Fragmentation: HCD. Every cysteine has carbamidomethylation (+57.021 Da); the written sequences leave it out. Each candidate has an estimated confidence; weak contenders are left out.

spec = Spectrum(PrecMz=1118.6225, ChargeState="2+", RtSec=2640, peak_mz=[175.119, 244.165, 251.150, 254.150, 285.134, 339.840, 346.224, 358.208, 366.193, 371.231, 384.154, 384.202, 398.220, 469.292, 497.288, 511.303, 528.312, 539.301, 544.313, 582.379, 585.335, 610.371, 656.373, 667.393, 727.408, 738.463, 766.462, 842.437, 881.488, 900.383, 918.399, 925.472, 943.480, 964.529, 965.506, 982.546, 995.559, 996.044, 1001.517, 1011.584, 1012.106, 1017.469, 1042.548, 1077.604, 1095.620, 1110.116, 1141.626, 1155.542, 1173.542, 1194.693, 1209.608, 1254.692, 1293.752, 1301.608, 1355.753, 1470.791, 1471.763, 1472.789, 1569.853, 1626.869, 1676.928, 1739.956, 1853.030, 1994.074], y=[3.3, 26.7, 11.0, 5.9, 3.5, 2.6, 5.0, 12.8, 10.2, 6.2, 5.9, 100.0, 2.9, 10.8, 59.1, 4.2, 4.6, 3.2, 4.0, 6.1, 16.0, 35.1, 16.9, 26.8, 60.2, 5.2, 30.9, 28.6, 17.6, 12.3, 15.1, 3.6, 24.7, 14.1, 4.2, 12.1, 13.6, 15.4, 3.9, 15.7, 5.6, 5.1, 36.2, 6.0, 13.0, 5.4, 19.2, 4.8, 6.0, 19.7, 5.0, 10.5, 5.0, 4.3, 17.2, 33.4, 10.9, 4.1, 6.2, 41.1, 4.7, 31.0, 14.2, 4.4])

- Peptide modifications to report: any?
  Yes. Modification entry: deamidation on N14.

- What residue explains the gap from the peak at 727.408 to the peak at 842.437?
  Between the peaks lies a gap of 115.029, matching asparagine (N) with deamidation, for which the residue mass is 115.027.

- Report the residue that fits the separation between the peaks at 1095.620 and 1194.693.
  For a gap of 99.073, the match is valine (V), with residue mass 99.068.

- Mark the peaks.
  b3 at 384.202; y8 at 727.408; b4 at 497.288; y17 at 1626.869; y11 at 1042.548; b5 at 610.371; y15 at 1470.791; y18 at 1739.956; b7 at 766.462; y9 at 842.437; b6 at 667.393; y2 at 244.165; y10 at 943.480; b11 at 1194.693; y12 at 1141.626; b8 at 881.488; y14 at 1355.753; y7 at 656.373; y6 at 585.335; y19 at 1853.030; b9-H2O at 964.529; y20(2+) at 995.559; b10 at 1095.620; y3 at 358.208; b9 at 982.546; int. HL at 251.150; a4 at 469.292; y13 at 1254.692; b3-H2O at 366.193; y16 at 1569.853; a5 at 582.379; b10-H2O at 1077.604; precursor-NH3(2+) at 1110.116; a7 at 738.463; b12 at 1293.752; y5 at 528.312; int. FHLL at 511.303; y10-H2O at 925.472; int. FH at 285.134; int. FHL at 398.220

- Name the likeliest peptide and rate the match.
  VFHLLGVDTLVVTN[Deamidated]AAGGLNPK
Match confidence: very strong